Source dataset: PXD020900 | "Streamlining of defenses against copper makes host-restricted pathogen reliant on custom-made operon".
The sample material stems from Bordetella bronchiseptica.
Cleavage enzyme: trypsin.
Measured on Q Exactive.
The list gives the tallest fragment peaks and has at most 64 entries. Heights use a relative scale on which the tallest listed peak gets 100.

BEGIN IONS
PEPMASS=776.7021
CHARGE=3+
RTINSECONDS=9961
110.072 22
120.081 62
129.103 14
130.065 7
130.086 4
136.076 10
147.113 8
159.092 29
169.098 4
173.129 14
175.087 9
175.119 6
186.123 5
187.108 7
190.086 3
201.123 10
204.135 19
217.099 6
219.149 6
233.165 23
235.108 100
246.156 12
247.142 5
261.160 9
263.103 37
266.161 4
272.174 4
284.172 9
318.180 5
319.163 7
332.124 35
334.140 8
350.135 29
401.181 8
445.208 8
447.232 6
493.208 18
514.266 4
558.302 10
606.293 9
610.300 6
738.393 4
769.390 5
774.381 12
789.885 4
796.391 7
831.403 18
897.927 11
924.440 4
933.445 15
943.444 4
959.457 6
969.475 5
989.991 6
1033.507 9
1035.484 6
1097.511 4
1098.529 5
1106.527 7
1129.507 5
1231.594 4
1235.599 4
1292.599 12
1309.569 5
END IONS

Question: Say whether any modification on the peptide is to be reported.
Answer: Yes; propionamide on C18.

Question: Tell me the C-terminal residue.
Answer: K, that is, lysine.

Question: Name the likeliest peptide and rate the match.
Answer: DFSLASELRPDEHGPALC(pam)DGK
ID confidence: 90%

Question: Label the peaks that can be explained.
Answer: 110.072 H immonium; 120.081 F immonium; 129.103 y1-18; 130.086 y1-17; 147.113 y1; 169.098 PA internal; 173.129 SL-28 internal; 186.123 y2-18; 187.108 y2-17; 201.123 SL internal; 204.135 y2; 235.108 a2; 263.103 b2; 319.163 y3; 332.124 b3-18; 350.135 b3; 445.208 b4-18; 493.208 y4; 606.293 y5; 774.381 y7; 789.885 y14^2; 831.403 y8; 897.927 y16^2; 924.440 y17-18^2; 933.445 y17^2; 989.991 y18^2; 1033.507 y19^2; 1097.511 y10; 1098.529 y20-17^2; 1231.594 b11; 1309.569 y12

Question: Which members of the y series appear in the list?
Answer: y1, y2, y3, y4, y5, y7, y8, y10, y12, y14, y16, y17, y18 and y19.